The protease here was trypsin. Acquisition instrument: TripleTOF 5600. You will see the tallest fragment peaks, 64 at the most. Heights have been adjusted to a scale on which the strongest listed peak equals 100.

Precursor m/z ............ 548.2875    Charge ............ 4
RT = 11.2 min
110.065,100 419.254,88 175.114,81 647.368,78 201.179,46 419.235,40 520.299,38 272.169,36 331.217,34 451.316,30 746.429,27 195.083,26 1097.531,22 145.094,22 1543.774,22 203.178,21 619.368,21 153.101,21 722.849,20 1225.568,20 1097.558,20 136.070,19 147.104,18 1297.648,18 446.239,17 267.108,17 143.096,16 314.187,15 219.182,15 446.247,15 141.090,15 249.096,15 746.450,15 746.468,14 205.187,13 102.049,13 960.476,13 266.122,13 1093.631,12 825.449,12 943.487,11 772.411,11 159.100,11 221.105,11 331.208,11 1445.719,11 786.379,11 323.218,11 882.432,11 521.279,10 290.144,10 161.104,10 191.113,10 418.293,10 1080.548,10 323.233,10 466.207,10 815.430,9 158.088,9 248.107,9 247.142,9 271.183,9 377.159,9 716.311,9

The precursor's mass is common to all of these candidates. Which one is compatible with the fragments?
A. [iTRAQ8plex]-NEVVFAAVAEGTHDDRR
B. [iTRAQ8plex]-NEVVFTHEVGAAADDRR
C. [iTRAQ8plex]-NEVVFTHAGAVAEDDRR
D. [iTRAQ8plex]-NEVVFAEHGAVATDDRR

[iTRAQ8plex]-NEVVFAEHGAVATDDRR, labeled D. The counts of b and y ions that match are 9 for A, 9 for B, 9 for C and 11 for D.

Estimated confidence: almost certain
Peaks accounted for:
266.122 → int HGA
331.217 → y2
419.254 → b1
446.247 → y3
520.299 → a2
619.368 → a3
647.368 → b3
722.849 → y13^2
746.429 → b4
815.430 → b13^2
960.476 → y9
1097.558 → y10
1297.648 → y12
1543.774 → y14